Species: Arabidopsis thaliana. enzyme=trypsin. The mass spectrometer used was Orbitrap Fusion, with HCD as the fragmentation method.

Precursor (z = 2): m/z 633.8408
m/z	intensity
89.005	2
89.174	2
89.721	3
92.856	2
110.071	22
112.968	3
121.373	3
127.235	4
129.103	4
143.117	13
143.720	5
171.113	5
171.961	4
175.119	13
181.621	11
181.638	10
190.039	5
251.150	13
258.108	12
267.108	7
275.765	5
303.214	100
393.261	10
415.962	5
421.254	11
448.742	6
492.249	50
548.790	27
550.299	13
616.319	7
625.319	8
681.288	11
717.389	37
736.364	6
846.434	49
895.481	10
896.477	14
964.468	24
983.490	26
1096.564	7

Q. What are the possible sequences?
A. GILHEGEIDKR
Certainty: 0.99

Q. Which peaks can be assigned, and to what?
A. y2 (303.214), y8++ (492.249), y7 (846.434), y6 (717.389), y9++ (548.790), y8 (983.490), b9 (964.468), imm H (110.071), y1 (175.119), b5 (550.299), internal LH (251.150), a2 (143.117), b4 (421.254), a4 (393.261), internal HE (267.108), y9 (1096.564), b7 (736.364), b2 (171.113)

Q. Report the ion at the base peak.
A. The signal at m/z 303.214 is annotated y2: the last 2 residues (KR), charge 1+.

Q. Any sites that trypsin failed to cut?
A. 1; cleavage was missed after K10.

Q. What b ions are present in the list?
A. b2, b4, b5, b7 and b9.

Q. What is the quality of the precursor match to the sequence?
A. Theoretical m/z = 633.8437, thus error = -4.5 ppm.